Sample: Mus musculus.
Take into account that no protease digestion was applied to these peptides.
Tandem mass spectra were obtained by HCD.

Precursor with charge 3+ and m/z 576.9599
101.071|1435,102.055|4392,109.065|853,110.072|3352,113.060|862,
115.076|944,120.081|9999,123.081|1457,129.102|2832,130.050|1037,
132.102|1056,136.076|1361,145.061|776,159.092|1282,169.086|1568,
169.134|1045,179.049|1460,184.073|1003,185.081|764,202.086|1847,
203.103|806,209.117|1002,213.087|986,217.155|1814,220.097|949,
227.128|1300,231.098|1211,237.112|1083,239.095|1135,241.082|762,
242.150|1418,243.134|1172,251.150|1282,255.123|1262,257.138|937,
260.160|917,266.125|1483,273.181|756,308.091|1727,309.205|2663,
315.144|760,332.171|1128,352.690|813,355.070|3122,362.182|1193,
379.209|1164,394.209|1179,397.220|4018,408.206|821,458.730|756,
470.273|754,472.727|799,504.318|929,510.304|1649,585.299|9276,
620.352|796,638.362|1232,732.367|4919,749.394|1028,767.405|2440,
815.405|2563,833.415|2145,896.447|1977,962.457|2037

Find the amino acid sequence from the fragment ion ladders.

Precursor (3+) at m/z 576.9599: neutral mass 1727.858 Da.

Starting from water plus a proton (19.018), the y series reads from the C-terminus:
y1 132.102: +113.084 = L/I
y2 260.160: +128.058 = Q
y3 397.220: +137.060 = H
y4 510.304: +113.084 = L/I
y5 638.362: +128.058 = Q
y6 767.405: +129.043 = E
y7 896.447: +129.042 = E
Final y -> MH+: 832.42 = a gap, not read here

b series, N-terminal residue first, counted from a proton (1.007):
b(n) 470.273: +469.266 = a gap, not read here
b(n) 585.299: +115.026 = D
b(n) 732.367: +147.068 = F
b(n) 833.415: +101.048 = T
b(n) 962.457: +129.042 = E

Sequence with mass gaps: (469.266 Da)DFTEEQLHQL. Leu and Ile weigh the same, so both are written L.

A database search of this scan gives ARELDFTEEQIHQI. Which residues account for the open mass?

AREL weighs 469.265, for the gap of 469.266.
Its calculated mass is 1727.848 Da, and the precursor gives 1727.858.

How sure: 0.99
Explained peaks:
| m/z | ion |
|---|---|
| 132.102 | y1 |
| 260.160 | y2 |
| 397.220 | y3 |
| 510.304 | y4 |
| 638.362 | y5 |
| 767.405 | y6 |
| 896.447 | y7 |
| 470.273 | b4 |
| 585.299 | b5 |
| 732.367 | b6 |
| 833.415 | b7 |
| 962.457 | b8 |
| 242.150 | y2-H2O |
| 243.134 | y2-NH3 |
| 379.209 | y3-H2O |
| 749.394 | y6-H2O |
| 227.128 | b4-NH3++ |
| 815.405 | b7-H2O |
| 408.206 | b7-H2O++ |
| 472.727 | b8-H2O++ |
| 203.103 | internal TE-CO |
| 213.087 | internal TE-H2O |
| 231.098 | internal TE |
| 251.150 | internal IH |
| 266.125 | internal HQ |
| 101.071 | Imm-Q |
| 102.055 | Imm-E |
| 110.072 | Imm-H |
| 120.081 | Imm-F |